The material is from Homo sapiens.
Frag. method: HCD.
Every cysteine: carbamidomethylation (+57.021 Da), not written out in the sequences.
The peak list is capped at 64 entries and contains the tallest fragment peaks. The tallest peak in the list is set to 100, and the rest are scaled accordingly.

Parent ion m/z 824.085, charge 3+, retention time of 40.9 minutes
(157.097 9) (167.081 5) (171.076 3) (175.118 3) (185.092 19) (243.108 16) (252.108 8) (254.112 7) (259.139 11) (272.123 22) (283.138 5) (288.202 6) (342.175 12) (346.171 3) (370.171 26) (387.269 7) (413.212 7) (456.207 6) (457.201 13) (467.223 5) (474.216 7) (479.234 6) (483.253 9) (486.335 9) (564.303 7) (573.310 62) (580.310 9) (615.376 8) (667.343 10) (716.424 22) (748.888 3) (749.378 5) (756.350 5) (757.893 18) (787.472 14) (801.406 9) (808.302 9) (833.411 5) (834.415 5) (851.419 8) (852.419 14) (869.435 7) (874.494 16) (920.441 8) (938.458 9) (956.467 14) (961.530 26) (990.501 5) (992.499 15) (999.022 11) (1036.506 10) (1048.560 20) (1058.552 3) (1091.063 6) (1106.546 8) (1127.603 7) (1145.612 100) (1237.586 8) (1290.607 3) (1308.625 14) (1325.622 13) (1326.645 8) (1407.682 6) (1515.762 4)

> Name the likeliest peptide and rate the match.
STTPSPGGALSPSGQPSSSATEVVLR - almost certain

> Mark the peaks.
- PS-CO internal, 157.097
- PS-H2O internal, 167.081
- b2-H2O, 171.076
- y1, 175.118
- PS internal, 185.092
- b3-H2O, 272.123
- GQP internal, 283.138
- y2, 288.202
- PSGQ internal, 370.171
- y3, 387.269
- b5-H2O, 456.207
- PSGQP internal, 467.223
- b5, 474.216
- PGGALS internal, 483.253
- y4, 486.335
- y11-H2O 2+, 564.303
- y11 2+, 573.310
- y5, 615.376
- y6, 716.424
- y15-H2O 2+, 748.888
- y15-NH3 2+, 749.378
- b9, 756.350
- y15 2+, 757.893
- y7, 787.472
- y16 2+, 801.406
- b10-H2O, 851.419
- b10, 869.435
- y8, 874.494
- b11-H2O, 938.458
- b11, 956.467
- y9, 961.530
- y21-NH3 2+, 990.501
- y21 2+, 999.022
- y10, 1048.560
- y23 2+, 1091.063
- y11-H2O, 1127.603
- y11, 1145.612
- b15, 1325.622

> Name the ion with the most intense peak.
The peak at m/z 1145.612 belongs to y11, i.e. the last 11 residues (PSSSATEVVLR), charge 1+.